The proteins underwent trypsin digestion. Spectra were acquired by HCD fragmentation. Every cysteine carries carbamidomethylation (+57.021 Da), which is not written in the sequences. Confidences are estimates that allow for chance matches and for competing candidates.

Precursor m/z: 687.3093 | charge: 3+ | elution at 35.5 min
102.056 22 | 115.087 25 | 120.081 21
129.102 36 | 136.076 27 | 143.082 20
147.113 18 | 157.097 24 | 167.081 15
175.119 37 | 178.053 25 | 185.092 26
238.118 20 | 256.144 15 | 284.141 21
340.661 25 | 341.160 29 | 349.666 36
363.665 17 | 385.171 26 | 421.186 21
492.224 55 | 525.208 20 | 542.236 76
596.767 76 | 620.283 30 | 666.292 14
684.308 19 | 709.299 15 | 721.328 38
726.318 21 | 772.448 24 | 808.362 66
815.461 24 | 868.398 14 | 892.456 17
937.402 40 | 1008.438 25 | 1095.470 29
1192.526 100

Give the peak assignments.
175.119: y(1), 421.186: y(3), 492.224: y(4), 620.283: y(5), 721.328: y(6), 808.362: y(7), 937.402: y(8), 1008.438: y(9), 1095.470: y(10), 1192.526: y(11), 596.767: y(11) 2+, 143.082: b(2), 684.308: b(7), 868.398: b(9), 115.087: a(2), 157.097: int PS-CO, 167.081: int PS-H2O, 185.092: int PS, 256.144: int PW-CO, 284.141: int PW, 341.160: int PWG, 385.171: int PSAE, 542.236: int PWGSN, 102.056: immonium E

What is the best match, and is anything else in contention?
AAPWGSNPSPSAESTQAMDR
ID confidence: 0.99

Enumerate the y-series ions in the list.
y1, y3, y4, y5, y6, y7, y8, y9, y10 and y11.

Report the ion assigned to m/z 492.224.
That peak, m/z 492.224, is y(4): the last 4 residues (AMDR), charge 1+.

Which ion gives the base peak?
m/z 1192.526 is labelled y(11), which refers to the last 11 residues (PSAESTQAMDR), charge 1+.

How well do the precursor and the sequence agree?
The calculated value is m/z 687.3094, and the resulting error is -0.2 ppm.